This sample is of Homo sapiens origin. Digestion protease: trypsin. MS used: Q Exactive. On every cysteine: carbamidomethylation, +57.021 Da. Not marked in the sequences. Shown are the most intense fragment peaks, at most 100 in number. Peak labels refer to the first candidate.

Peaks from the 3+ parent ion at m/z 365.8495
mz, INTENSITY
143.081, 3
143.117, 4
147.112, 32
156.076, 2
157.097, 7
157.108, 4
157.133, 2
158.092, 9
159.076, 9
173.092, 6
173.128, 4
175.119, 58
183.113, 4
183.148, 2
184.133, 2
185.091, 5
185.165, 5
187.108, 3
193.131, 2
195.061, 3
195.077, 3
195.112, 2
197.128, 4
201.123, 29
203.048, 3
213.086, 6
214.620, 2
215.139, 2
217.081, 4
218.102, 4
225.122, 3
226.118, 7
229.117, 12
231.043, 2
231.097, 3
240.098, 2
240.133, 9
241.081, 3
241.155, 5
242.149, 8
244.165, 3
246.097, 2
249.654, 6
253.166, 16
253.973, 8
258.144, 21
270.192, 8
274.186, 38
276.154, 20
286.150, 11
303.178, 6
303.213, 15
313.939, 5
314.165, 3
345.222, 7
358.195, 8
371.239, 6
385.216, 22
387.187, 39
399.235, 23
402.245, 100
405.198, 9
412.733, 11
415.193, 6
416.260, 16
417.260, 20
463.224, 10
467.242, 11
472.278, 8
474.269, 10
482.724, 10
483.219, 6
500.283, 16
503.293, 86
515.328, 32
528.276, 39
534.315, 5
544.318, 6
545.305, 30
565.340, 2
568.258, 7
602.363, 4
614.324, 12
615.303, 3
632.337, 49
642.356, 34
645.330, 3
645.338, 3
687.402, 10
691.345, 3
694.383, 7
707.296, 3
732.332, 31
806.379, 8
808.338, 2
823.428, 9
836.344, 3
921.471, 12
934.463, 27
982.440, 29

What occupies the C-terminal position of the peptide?
K (lysine).

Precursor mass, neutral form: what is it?
Mass (neutral) 1094.527 Da, computed as (m/z − 1.00728) × 3.

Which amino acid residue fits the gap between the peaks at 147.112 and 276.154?
The match is glutamate (E): gap 129.042, residue mass 129.043.

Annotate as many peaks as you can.
- y1, 147.11
- b2-NH3, 253.17
- y2-H2O, 258.14
- b2, 270.19
- y2, 276.15
- a3, 371.24
- y3-H2O, 387.19
- b3, 399.24
- y3, 405.20
- int. REE, 415.19
- y7-H2O++, 482.72
- y7-NH3++, 483.22
- a4, 500.28
- b4, 528.28
- y4, 568.26
- b5, 691.35
- y6-H2O, 808.34
- y7, 982.44

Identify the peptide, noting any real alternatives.
  IREEYEEK (confidence 0.99)

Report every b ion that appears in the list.
b2, b3, b4 and b5.

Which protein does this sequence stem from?
GTPase IMAP family member 4 (GIMAP4, Q9NUV9), residues 255 to 262.

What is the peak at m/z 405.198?
Peak m/z 405.198 -> y3: the last 3 residues (EEK), charge 1+.